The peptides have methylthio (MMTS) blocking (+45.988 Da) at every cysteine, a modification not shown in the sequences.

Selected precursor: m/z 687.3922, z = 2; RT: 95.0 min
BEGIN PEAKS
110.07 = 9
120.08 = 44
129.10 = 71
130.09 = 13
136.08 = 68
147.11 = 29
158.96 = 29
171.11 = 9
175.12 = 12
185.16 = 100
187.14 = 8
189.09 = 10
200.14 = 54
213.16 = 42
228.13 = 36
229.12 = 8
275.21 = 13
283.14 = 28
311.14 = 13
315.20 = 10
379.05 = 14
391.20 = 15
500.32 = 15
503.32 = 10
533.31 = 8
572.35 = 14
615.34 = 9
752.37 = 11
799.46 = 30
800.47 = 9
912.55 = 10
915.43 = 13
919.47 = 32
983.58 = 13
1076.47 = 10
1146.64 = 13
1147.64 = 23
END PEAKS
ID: NLYALAIDGKAPK - 0.99
Mods: none | Molecular formula: C63H104N16O18 | Intensity explained: 45% | Cleavages seen: 8 of 12 | Measured neutral mass: 1372.770 Da | Order not fixed by the main ion series: N1-L2, A6-I7, G9-K10, A11-P12
Peak identities:
y1: 147.11
y3: 315.20
y5: 500.32
y6: 615.34
y8: 799.46
y9: 912.55
y10: 983.58
y11: 1146.64
b2: 228.13
b3: 391.20
y1-H2O: 129.10
y1-NH3: 130.09
a2: 200.14
Imm-Y: 136.08

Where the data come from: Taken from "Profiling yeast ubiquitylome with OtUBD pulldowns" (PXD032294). The analysed material came from Saccharomyces cerevisiae. Experimental condition: material: whole cell lysate, affinity pulldown eluate; medium: YPD; time: mid-exponential phase. Digestion protease: trypsin. Note that the instrument was Q Exactive.